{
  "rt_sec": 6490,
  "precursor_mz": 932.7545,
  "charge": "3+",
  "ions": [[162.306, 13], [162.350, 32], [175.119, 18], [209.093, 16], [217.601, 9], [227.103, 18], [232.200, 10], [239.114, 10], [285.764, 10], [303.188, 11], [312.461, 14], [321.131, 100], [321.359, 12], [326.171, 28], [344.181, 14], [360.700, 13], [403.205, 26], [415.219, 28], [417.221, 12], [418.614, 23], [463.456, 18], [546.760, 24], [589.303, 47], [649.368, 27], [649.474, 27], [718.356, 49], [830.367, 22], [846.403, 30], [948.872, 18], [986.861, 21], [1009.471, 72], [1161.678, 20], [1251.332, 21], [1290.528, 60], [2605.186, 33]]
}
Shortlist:
* [Acetyl]-TTVAAEYEHMDIQQQYQESVNNR	high
Mods: acetylation on the N-terminus
Calculated monoisotopic mass: 2795.2457 Da
Precursor mass error: -1.4 ppm
Bond coverage: 10 of 22
Neutral mass: 2795.242 Da
Order not shown by the fragments: T1-V3, A5-D11, I12-Q14, S19-V20
Matched peaks: {"y1": 175.119, "y3": 403.205, "y5": 589.303, "y6": 718.356, "y7": 846.403, "y8": 1009.471, "b3": 344.181, "b4": 415.219, "b11": 1290.528, "b14 2+": 830.367, "b2-H2O": 227.103, "b3-H2O": 326.171}

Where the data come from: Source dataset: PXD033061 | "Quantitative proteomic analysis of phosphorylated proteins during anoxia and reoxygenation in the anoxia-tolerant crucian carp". The material is from Carassius carassius. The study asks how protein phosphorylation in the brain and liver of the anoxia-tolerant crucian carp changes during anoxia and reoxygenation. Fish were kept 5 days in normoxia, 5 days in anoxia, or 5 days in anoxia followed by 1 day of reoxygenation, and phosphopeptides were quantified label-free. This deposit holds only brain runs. Sample conditions: material: brain; extract: phosphopeptides (TiO2 enrichment). The digest was prepared with trypsin. Measurements were performed with Q Exactive as the instrument.